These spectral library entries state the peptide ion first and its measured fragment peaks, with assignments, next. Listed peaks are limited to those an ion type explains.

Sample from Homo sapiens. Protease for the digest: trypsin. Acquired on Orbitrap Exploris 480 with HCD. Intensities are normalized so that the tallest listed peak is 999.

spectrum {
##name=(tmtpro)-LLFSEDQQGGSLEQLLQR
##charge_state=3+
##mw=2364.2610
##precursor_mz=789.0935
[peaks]
120.081 : 741 imm. F
158.092 : 78 y1-NH3+
175.119 : 492 y1+
189.087 : 86 internal SE-CO
199.071 : 102 internal SE-H2O
201.123 : 58 internal SL
217.081 : 195 internal SE
240.097 : 170 internal EQ-H2O
242.150 : 69 internal QL
243.133 : 65 internal LE
244.092 : 257 internal DQ
258.108 : 79 internal EQ
286.151 : 86 y2-NH3+
303.177 : 297 y2+
305.214 : 225 whole tag
332.108 : 147 internal SED
390.303 : 164 a1+
416.261 : 305 y3+
418.298 : 739 b1+
529.345 : 189 y4+
531.382 : 999 b2+
640.377 : 72 y5-NH3+
650.456 : 135 a3+
657.403 : 305 y5+
678.450 : 848 b3+
747.472 : 205 b4-H2O+
765.481 : 372 b4+
786.445 : 450 y6+
876.511 : 124 b5-H2O+
894.525 : 308 b5+
899.529 : 229 y7+
986.564 : 174 y8+
1009.551 : 433 b6+
1043.581 : 282 y9+
1100.605 : 909 y10+
1101.607 : 952 y10+ isotope
1137.609 : 117 b7+
1138.612 : 146 b7+ isotope
1211.646 : 105 y11-NH3+
1212.643 : 143 y11-NH3+ isotope
1228.661 : 132 y11+
1229.665 : 191 y11+ isotope
}
Reliability: 99%